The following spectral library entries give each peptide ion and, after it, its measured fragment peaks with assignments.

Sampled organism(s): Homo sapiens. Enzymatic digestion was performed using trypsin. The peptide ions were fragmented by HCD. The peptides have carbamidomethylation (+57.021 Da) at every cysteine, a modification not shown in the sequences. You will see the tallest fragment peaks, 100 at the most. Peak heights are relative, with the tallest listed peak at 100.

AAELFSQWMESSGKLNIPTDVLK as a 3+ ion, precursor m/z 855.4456
101.071 <15> "immonium Q",
102.055 <23> "immonium E",
104.053 <14> "immonium M",
110.072 <10>,
115.087 <38> "a2",
120.081 <57> "immonium F",
129.103 <24> "y1-H2O",
133.128 <7>,
136.076 <27>,
137.117 <21>,
143.082 <65> "b2",
147.113 <11> "y1",
159.092 <9> "immonium W",
185.128 <11>,
185.165 <13> "internal-VL-CO",
187.145 <11>,
197.129 <10>,
200.140 <6> "internal-LN-CO",
201.087 <13> "internal-AE",
201.124 <9>,
213.160 <7> "internal-VL",
215.139 <22> "internal-EL-CO",
216.098 <9> "internal-SQ",
228.135 <7> "internal-LN",
229.119 <6>,
233.165 <11> "internal-LF-CO",
242.151 <7>,
243.134 <15> "internal-EL",
244.131 <7> "a3",
260.107 <18>,
260.197 <12> "y2",
261.160 <10> "internal-LF",
272.124 <100> "b3",
274.123 <6>,
314.139 <9>,
314.166 <9>,
357.214 <13> "a4",
359.267 <8> "y3",
385.209 <32> "b4",
402.177 <6> "internal-SQW",
413.199 <8>,
419.192 <7>,
504.284 <7> "a5",
518.309 <11>,
532.274 <7> "b5",
672.394 <63> "y6",
678.921 <8>,
686.392 <7> "y13(2+)",
746.971 <9>,
748.397 <6>,
750.917 <6> "y14(2+)",
751.421 <7> "y14(2+) isotope",
765.849 <7>,
785.487 <10> "y7",
808.402 <7>,
811.008 <8>,
816.441 <22> "y15(2+)",
819.436 <9>,
832.403 <6>,
898.458 <6>,
899.525 <13> "y8",
900.516 <8>,
901.703 <7>,
901.900 <8>,
902.097 <10>,
902.303 <8>,
902.507 <8>,
909.479 <27> "y16(2+)",
911.509 <8>,
952.473 <10>,
964.993 <9> "y17-NH3(2+)",
973.506 <10> "y17(2+)",
980.490 <8>,
1008.509 <10> "y18-NH3(2+)",
1012.613 <12> "y9",
1017.027 <48> "y18(2+)",
1017.527 <73> "y18(2+) isotope",
1029.481 <15>,
1052.543 <6>,
1082.561 <9>,
1090.559 <56> "y19(2+)",
1103.536 <6> "b20(2+)",
1104.590 <14>,
1107.514 <7>,
1123.126 <8>,
1127.114 <12>,
1127.375 <11>,
1128.561 <13>,
1147.099 <14> "y20(2+)",
1147.605 <27> "y20(2+) isotope",
1173.624 <6>,
1197.713 <7> "y11",
1211.617 <8> "y21(2+)",
1212.130 <13>,
1218.498 <8>,
1230.640 <8>,
1241.633 <9>,
1361.642 <6>,
1371.796 <8> "y13",
1372.750 <7>
Confidence: almost certain, 99%